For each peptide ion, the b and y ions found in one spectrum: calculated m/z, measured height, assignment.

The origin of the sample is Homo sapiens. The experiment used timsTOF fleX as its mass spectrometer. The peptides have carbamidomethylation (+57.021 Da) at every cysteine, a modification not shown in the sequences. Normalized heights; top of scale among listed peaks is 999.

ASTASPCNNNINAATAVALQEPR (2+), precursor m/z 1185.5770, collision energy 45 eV
ion at 675.277, 662 [b7]
ion at 713.394, 999 [y6]
ion at 789.320, 262 [b8]
ion at 984.547, 187 [y9]
ion at 1126.621, 350 [y11]

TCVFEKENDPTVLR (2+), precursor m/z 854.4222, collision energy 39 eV
ion at 814.442, 500 [y7]
ion at 894.403, 178 [b7]
ion at 943.484, 357 [y8]
ion at 1008.445, 143 [b8]
ion at 1071.579, 309 [y9]
ion at 1123.472, 999 [b9]

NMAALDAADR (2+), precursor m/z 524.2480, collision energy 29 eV
ion at 501.249, 999 [b5]
ion at 731.368, 232 [y7]
ion at 802.405, 627 [y8]
ion at 873.377, 256 [b9]
ion at 933.446, 999 [y9]

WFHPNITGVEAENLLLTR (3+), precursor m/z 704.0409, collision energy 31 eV
ion at 568.267, 218 [b4]
ion at 682.310, 963 [b5]
ion at 691.330, 509 [b12²⁺]
ion at 729.462, 872 [y6]
ion at 748.352, 200 [b13²⁺]
ion at 858.504, 472 [y7]
ion at 861.436, 490 [b15²⁺]
ion at 896.441, 200 [b7]
ion at 917.978, 981 [b16²⁺]
ion at 929.541, 182 [y8]
ion at 953.463, 999 [b8]
ion at 1052.531, 872 [b9]
ion at 1058.584, 218 [y9]
ion at 1181.574, 200 [b10]

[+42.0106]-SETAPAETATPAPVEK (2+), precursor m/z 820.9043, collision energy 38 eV
ion at 913.499, 632 [y9]
ion at 1001.442, 441 [b10]
ion at 1042.542, 999 [y10]
ion at 1113.579, 397 [y11]
ion at 1210.631, 955 [y12]

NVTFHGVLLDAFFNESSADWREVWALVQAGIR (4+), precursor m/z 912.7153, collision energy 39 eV
ion at 656.315, 327 [b6]
ion at 788.401, 176 [b14²⁺]
ion at 827.510, 131 [y8]
ion at 849.957, 385 [y14²⁺]
ion at 852.923, 274 [b15²⁺]
ion at 868.468, 229 [b8]
ion at 885.476, 157 [y15²⁺]
ion at 896.439, 189 [b16²⁺]
ion at 928.992, 392 [y16²⁺]
ion at 972.508, 999 [y17²⁺]
ion at 975.473, 327 [b18²⁺]
ion at 981.552, 888 [b9]
ion at 1013.589, 450 [y9]
ion at 1032.987, 196 [b19²⁺]
ion at 1037.029, 300 [y18²⁺]
ion at 1094.051, 157 [y19²⁺]
ion at 1096.579, 320 [b10]
ion at 1112.657, 340 [y10]
ion at 1167.585, 398 [y20²⁺]
ion at 1167.616, 692 [b11]
ion at 1241.700, 359 [y11]

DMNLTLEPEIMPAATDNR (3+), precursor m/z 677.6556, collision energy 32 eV
ion at 672.317, 893 [y12²⁺]
ion at 875.404, 138 [y8]
ion at 958.466, 128 [y17²⁺]
ion at 988.488, 393 [y9]
ion at 1043.471, 266 [b9]
ion at 1156.555, 457 [b10]
ion at 1214.583, 999 [y11]

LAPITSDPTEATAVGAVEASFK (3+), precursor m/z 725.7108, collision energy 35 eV
ion at 890.934, 140 [y18²⁺]
ion at 896.472, 169 [b9]
ion at 907.488, 58 [y9]
ion at 978.525, 999 [y10]
ion at 996.002, 485 [y20²⁺]
ion at 1025.515, 456 [b10]
ion at 1079.573, 140 [y11]
ion at 1096.552, 129 [b11]
ion at 1150.610, 169 [y12]
ion at 1197.600, 228 [b12]

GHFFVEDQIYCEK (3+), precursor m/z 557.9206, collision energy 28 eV
ion at 840.392, 999 [y6]
ion at 955.419, 836 [y7]
ion at 960.421, 726 [b8]
ion at 1073.505, 890 [b9]
ion at 1084.462, 636 [y8]

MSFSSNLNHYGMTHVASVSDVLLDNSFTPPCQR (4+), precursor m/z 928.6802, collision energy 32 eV
ion at 905.430, 999 [y7]
ion at 982.443, 776 [b18²⁺]
ion at 992.462, 289 [y8]
ion at 1106.505, 198 [y9]
ion at 1133.007, 487 [b21²⁺]
ion at 1221.532, 99 [y10]